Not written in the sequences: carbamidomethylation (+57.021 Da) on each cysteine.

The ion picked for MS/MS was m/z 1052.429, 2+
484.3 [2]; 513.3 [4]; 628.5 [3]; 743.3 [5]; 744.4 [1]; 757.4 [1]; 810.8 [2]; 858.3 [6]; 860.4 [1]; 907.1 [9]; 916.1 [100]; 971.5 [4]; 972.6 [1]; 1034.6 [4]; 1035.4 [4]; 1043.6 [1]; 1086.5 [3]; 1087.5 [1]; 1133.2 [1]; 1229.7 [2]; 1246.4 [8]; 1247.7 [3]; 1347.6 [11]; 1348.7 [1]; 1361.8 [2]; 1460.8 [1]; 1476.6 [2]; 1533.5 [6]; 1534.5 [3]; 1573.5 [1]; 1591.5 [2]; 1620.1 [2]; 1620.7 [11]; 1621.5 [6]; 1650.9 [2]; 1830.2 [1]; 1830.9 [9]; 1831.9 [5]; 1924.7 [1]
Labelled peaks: 513.3: y4, 628.5: y5 +D, 743.3: y6 +D, 971.5: y8 +LD, 1086.5: y9 +D, 1347.6: y11 +TC, 1533.5: y12 +W, 1620.7: y13 +S, 810.8: y13 2+, 1830.9: y15 +PI, 916.1: y15 2+, 484.3: b4, 757.4: b6 +SW, 1591.5: b13, 907.1: y15-H2O 2+, 744.4: y6 isotope, 972.6: y8 isotope, 1087.5: y9 isotope, 1348.7: y11 isotope, 1534.5: y12 isotope, 1831.9: y15 isotope
Rank 1: CIPISWTCDLDDDCGDR[+6.0201]
Reliability: confident
Other contenders: none in contention
Mods: a heavy SILAC label on R17
Chemical formula: C78[13C]6H128N24O33S3
Calculated mass: 2102.8439 Da
Intensity explained: 80%
Backbone bonds with an ion: 9 of 16
Protein match: Prolow-density lipoprotein receptor-related protein 1 (Lrp1, Q91ZX7)
Protein positions: 949-965
Organism: Mus musculus
Observed mass: 2102.843 Da

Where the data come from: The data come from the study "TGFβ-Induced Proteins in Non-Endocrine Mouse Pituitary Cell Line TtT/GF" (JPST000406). Sample source (organism): Mus musculus. Experimental condition: strain: TtT/GF; material: cultured cells; silac mix: vehicle (light) and SB431542 TGFβ receptor I inhibitor (heavy); fraction: fraction 22. Proteins were subjected to digestion with trypsin. Data acquired on LTQ Orbitrap. Fragment m/z values are accurate only to about 0.5.